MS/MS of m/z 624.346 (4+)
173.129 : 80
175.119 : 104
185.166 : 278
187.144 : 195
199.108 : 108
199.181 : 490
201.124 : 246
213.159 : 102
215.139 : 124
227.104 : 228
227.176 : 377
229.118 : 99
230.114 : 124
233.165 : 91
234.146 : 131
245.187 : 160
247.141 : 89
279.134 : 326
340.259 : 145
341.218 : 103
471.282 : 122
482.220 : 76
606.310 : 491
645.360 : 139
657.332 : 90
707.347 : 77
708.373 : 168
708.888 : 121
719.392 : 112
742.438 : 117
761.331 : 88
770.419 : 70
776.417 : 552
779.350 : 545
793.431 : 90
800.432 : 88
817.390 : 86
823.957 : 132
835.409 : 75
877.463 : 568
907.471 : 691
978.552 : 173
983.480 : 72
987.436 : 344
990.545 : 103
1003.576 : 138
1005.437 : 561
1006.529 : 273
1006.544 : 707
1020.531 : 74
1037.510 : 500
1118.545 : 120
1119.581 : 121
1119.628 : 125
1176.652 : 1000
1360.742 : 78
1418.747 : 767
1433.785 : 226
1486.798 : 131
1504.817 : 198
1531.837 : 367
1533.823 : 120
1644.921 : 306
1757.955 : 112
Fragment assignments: 234.146 = y2 | 606.310 = y6 | 719.392 = y7 | 776.417 = y8 | 877.463 = y9 | 990.545 = y10 | 793.431 = b7 | 907.471 = b8 | 1006.544 = b9 | 1119.628 = b10 | 1176.652 = b11 | 1433.785 = b14 | 1504.817 = b15 | 708.888 = b14-NH3 2+ | 1486.798 = b15-H2O | 1757.955 = b18-H2O | 978.552 = a9
Rank 1: RLHALSDNVIGLSGAITGLGDTVSK (high, 99%)
Modified residues: none
Elemental formula: C107H184N32O36
Share of listed intensity explained: 38%
From protein: EMILIN-2 (emilin2a, A0A8M1Q7M7)
Taxon: Danio rerio

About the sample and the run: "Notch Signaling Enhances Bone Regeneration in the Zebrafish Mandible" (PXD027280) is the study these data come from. Species sampled: Danio rerio. Sample details: material: regenerating mandible tissue. Protease for the digest: trypsin. Acquired on Q Exactive HF. Fragments with a clear isotope pattern were recalculated as singly charged ions.